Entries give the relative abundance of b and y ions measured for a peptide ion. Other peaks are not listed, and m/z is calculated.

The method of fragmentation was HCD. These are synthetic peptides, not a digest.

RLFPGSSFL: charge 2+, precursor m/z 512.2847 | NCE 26
132.102=28 [y1]
270.192=3 [b2]
279.170=29 [y2]
286.171=4 [b5++]
329.687=1 [b6++]
366.202=2 [y3]
373.203=1 [b7++]
417.261=39 [b3]
571.335=7 [b5]
607.309=26 [y6]
658.367=18 [b6]
745.399=100 [b7]
754.377=2 [y7]
892.468=65 [b8]

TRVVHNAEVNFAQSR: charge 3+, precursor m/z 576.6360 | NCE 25
175.119=2 [y1]
262.151=3 [y2]
297.180=13 [b5++]
304.661=2 [y5++]
354.201=52 [b6++]
361.683=3 [y6++]
389.720=54 [b7++]
411.217=3 [y7++]
454.241=100 [b8++]
456.293=8 [b4]
461.247=22 [y4]
503.775=37 [b9++]
560.797=32 [b10++]
568.278=3 [y10++]
593.352=18 [b5]
608.315=23 [y5]
634.331=14 [b11++]
636.808=5 [y11++]
669.849=3 [b12++]
707.395=3 [b6]
722.358=55 [y6]
733.879=2 [b13++]
778.432=2 [b7]
821.426=35 [y7]
907.474=6 [b8]
950.469=24 [y8]
1006.543=3 [b9]
1021.506=11 [y9]
1135.549=4 [y10]

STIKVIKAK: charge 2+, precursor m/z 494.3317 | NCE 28
147.113=100 [y1]
189.087=31 [b2]
218.150=26 [y2]
343.750=20 [y6++]
346.245=16 [y3]
400.292=33 [y7++]
430.266=11 [b4]
459.329=15 [y4]
529.334=29 [b5]
558.397=56 [y5]
642.419=21 [b6]
686.492=71 [y6]
799.576=21 [y7]
841.551=27 [b8]

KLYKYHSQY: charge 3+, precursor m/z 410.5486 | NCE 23
182.081=60 [y1]
242.186=3 [b2]
310.140=2 [y2]
397.172=3 [y3]
413.198=2 [y6++]
417.237=13 [b6++]
460.753=13 [b7++]
494.730=9 [y7++]
524.782=100 [b8++]
551.272=26 [y8++]
825.389=2 [y6]

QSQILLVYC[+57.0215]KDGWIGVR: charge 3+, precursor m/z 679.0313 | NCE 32
175.119=17 [y1]
216.098=21 [b2]
274.187=3 [y2]
331.209=29 [y3]
344.156=15 [b3]
444.293=22 [y4]
457.241=6 [b4]
465.761=17 [y8++]
545.777=42 [y9++]
570.325=3 [b5]
627.308=100 [y10++]
630.372=10 [y5]
676.843=76 [y11++]
683.409=3 [b6]
687.394=60 [y6]
733.385=75 [y12++]
789.927=89 [y13++]
802.421=76 [y7]
846.469=29 [y14++]
910.498=11 [y15++]
930.516=47 [y8]
954.014=10 [y16++]
1090.546=36 [y9]
1253.609=38 [y10]
1352.678=11 [y11]
1465.762=4 [y12]

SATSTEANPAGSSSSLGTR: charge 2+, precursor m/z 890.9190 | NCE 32
159.076=3 [b2]
175.119=2 [y1]
260.124=4 [b3]
333.188=4 [y3]
446.272=2 [y4]
510.259=4 [y11++]
533.304=2 [y5]
577.246=2 [b6]
620.336=3 [y6]
648.284=2 [b7]
707.368=6 [y7]
762.326=1 [b8]
794.400=7 [y8]
851.422=16 [y9]
922.459=7 [y10]
1019.512=100 [y11]
1133.555=28 [y12]
1204.592=21 [y13]
1333.634=10 [y14]
1434.682=5 [y15]
1521.714=3 [y16]

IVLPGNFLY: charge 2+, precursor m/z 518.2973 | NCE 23
182.081=100 [y1]
213.160=44 [b2]
295.165=17 [y2]
326.244=17 [b3]
594.361=19 [b6]
710.351=50 [y6]
741.429=95 [b7]
823.435=16 [y7]
854.513=61 [b8]

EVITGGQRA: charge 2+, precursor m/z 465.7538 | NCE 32
229.118=27 [b2]
246.156=2 [y2]
295.156=4 [y6++]
342.202=2 [b3]
431.236=12 [y4]
488.258=62 [y5]
589.305=100 [y6]
685.352=3 [b7]
702.389=49 [y7]

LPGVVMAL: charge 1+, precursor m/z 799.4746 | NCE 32
203.139=9 [y2]
211.144=21 [b2]
268.166=51 [b3]
334.180=8 [y3]
367.234=100 [b4]
433.248=6 [y4]
466.302=89 [b5]
597.343=47 [b6]
668.380=40 [b7]
686.391=45 [y7]

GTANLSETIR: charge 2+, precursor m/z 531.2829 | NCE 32
159.076=11 [b2]
175.119=9 [y1]
288.203=3 [y2]
344.156=4 [b4]
389.251=12 [y3]
457.241=4 [b5]
518.293=23 [y4]
605.325=100 [y5]
718.409=35 [y6]
832.452=34 [y7]
887.447=2 [b9]
903.489=22 [y8]

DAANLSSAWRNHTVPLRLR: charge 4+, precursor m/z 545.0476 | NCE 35
175.119=9 [y1]
187.071=79 [b2]
258.108=18 [b3]
288.203=1 [y2]
327.724=10 [y5++]
372.151=9 [b4]
377.258=2 [y6++]
421.258=1 [y10+++]
427.782=3 [y7++]
483.285=6 [y11+++]
485.235=3 [b5]
496.312=2 [y8++]
506.964=7 [y12+++]
535.974=28 [y13+++]
553.333=3 [y9++]
564.985=100 [y14+++]
602.680=52 [y15+++]
640.694=62 [y16+++]
654.441=12 [y5]
664.373=61 [y17+++]
668.357=7 [b18+++]
753.509=1 [y6]
759.942=1 [y12++]
803.458=3 [y13++]
846.974=7 [y14++]
903.516=1 [y15++]

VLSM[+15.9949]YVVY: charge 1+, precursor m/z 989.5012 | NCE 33
182.081=4 [y1]
213.160=21 [b2]
281.150=10 [y2]
300.192=31 [b3]
447.227=43 [b4]
610.291=100 [b5]
709.359=40 [b6]
808.427=8 [b7]

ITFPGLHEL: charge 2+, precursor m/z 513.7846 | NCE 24
215.139=37 [b2]
333.184=11 [y6++]
362.207=2 [b3]
398.203=5 [y3]
406.719=51 [y7++]
448.237=1 [b8++]
457.243=2 [y8++]
568.309=6 [y5]
665.362=100 [y6]
812.430=66 [y7]
895.467=1 [b8]
913.478=21 [y8]